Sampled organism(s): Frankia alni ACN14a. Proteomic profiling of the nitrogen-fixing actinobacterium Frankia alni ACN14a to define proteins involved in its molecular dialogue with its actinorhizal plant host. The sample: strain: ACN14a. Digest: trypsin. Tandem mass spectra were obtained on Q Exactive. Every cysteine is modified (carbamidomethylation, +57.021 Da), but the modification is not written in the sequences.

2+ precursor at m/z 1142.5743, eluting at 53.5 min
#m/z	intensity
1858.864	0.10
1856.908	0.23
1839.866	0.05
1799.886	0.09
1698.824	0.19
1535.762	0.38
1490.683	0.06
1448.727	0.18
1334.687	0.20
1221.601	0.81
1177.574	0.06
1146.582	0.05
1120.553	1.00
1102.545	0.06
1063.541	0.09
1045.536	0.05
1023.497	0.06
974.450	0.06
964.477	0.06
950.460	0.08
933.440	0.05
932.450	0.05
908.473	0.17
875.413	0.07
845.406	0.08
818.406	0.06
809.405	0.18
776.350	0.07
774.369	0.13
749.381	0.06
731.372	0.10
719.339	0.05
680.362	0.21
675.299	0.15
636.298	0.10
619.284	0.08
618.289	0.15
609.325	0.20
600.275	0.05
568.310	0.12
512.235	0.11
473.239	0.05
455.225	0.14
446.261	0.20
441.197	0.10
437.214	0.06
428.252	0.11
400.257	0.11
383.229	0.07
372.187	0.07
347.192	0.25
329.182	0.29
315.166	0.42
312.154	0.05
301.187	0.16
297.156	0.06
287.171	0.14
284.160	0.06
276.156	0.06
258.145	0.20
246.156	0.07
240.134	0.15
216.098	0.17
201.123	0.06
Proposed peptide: ISGAVGTYSNITPDVEAYVAEK, 99%
Theoretical neutral mass: 2283.1271 Da; Mass error: +3.1 ppm; Bond coverage: 19 of 21; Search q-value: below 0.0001; Neutral mass: 2283.134 Da; Order taken from the database: I1-S2, E21-K22
Fragment assignments: 201.123 b2, 216.098 SGA internal, 240.134 b3-18, 258.145 b3, 276.156 y2, 297.156 SNI-18 internal, 301.187 a4, 312.154 PDV internal, 315.166 SNI internal, 329.182 b4, 347.192 y3, 400.257 a5, 428.252 b5, 441.197 PDVE internal, 446.261 y4, 512.235 PDVEA internal, 568.310 b7-18, 609.325 y5, 675.299 PDVEAY internal, 680.362 y6, 731.372 b8-18, 749.381 b8, 809.405 y7, 818.406 b9-18, 908.473 y8, 932.450 b10-18, 933.440 b10-17, 950.460 b10, 1023.497 y9, 1045.536 b11-18, 1063.541 b11, 1102.545 y10-18, 1120.553 y10, 1146.582 b12-18, 1221.601 y11, 1334.687 y12, 1448.727 y13, 1535.762 y14, 1698.824 y15, 1799.886 y16, 1839.866 y17-17, 1856.908 y17